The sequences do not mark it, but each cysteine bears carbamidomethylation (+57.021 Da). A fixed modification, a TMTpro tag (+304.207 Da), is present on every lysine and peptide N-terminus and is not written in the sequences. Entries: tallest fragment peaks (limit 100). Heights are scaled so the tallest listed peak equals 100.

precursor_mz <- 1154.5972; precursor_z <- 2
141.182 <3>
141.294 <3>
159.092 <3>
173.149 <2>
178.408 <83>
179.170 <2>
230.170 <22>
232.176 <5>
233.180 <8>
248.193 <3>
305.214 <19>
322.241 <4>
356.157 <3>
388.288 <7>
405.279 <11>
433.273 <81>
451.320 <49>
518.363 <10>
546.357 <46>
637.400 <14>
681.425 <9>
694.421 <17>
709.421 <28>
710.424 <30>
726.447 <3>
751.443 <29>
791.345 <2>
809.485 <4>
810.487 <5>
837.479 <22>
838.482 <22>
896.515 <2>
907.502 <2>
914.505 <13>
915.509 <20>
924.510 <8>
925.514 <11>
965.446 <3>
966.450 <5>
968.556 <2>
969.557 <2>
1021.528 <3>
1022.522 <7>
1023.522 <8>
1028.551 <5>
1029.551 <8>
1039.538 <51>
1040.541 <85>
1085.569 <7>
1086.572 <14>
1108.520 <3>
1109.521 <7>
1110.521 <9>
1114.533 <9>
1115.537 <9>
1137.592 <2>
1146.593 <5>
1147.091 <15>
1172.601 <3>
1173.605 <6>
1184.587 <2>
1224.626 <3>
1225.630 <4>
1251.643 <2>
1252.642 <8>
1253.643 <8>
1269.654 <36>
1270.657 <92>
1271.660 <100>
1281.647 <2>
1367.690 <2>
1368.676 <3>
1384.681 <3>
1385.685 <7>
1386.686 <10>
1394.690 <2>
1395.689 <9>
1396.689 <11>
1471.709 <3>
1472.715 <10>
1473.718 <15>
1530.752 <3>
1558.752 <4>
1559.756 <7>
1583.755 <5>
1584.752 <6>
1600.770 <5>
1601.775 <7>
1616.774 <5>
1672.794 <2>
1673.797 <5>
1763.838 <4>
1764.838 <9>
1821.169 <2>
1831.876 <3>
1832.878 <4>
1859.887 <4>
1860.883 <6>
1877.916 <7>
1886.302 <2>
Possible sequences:
1. QLYQSDPSGNYGGWK - confident, 99%
Formula: C92[13C]14H156N22[15N]4O31
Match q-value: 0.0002
Protein: Proteasome subunit alpha type-4 (PSMA4, P25789)
Position in protein: 146-160
Peptide ends: one end was not made by the enzyme
Order taken from the database: none
Assigned peaks: 451.320 (y1 +K); 637.400 (y2 +W); 694.421 (y3 +G); 751.443 (y4 +G); 914.505 (y5 +Y); 1028.551 (y6 +N); 1085.569 (y7 +G); 1172.601 (y8 +S); 1269.654 (y9 +P); 1384.681 (y10 +D); 1471.709 (y11 +S); 433.273 (b1 +Q); 546.357 (b2 +L); 709.421 (b3 +Y); 837.479 (b4 +Q); 924.510 (b5 +S); 1039.538 (b6 +D); 1394.690 (b10); 1251.643 (y9-18); 1021.528 (b6-18); 405.279 (a1); 518.363 (a2); 681.425 (a3); 809.485 (a4); 896.515 (a5); 356.157 (int PSGN); 159.092 (imm. W); 305.214 (intact tag); 838.482 (b4 M+1)

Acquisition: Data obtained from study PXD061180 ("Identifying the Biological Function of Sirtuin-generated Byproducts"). Sample: Homo sapiens. Experimental condition: strain: HCT116; material: cell lysate; extract: soluble fraction after 48-58 °C heat gradient; multiplexed treatments: water control, O-acetyl-ADP-ribose, ADP-ribose, nicotinamide, NAD, AMP (1 mM each). The protease here was trypsin. Acquisition details: instrument Orbitrap Fusion Lumos, fragmentation HCD.